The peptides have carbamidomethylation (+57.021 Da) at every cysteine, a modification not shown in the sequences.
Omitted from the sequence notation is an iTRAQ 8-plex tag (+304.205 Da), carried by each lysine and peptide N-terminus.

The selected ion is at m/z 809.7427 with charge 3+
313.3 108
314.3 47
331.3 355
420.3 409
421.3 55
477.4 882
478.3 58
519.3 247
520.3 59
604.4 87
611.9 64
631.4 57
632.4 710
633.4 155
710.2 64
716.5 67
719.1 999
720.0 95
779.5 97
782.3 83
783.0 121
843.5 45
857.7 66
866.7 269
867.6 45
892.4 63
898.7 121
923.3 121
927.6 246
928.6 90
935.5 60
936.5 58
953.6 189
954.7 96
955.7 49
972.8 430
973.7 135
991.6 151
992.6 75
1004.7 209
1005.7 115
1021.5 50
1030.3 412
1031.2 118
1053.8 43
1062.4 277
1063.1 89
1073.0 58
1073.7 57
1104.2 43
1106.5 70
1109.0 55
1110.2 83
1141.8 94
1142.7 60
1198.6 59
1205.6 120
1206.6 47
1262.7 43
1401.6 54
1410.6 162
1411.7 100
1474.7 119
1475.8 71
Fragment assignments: y2-H2O (313.3), y2 (331.3), b1 (420.3), b1 iso1 (421.3), y8++ (477.4), b2 (519.3), b2 iso1 (520.3), a3 (604.4), y11++ (611.9), b3 (632.4), b3 iso1 (633.4), y6-NH3 (716.5), y13++ (719.1), y16++ (898.7), y8-H2O (935.5), y8 (953.6), y8 iso1 (954.7), b6 (991.6), b6 iso1 (992.6), y18++ (1004.7), y11-NH3 or b8 (1205.6), b9 (1262.7), b11 (1474.7), b11 iso1 (1475.8)
Proposed sequence: DVIPM[+15.9949]DTLGPDGYSTVDRR, probability 90%
Mods: oxidation on M5 | Chemical formula: C96[13C]7H167N28[15N]O36S | Theoretical neutral mass: 2426.2054 Da | Error: +0.3 ppm | Matched intensity: 56% | Cleavages seen: 8 of 18 | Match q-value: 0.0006 | Neutral mass: 2426.206 Da

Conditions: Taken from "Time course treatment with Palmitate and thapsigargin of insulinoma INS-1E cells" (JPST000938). The sample was taken from Rattus rattus. Sample details: material: INS-1E insulinoma cells; strain: INS-1E. Peptides were produced with trypsin as the protease. Acquisition: CID on LTQ Orbitrap Velos. Fragments were measured at unit resolution, so match them within 0.5 m/z.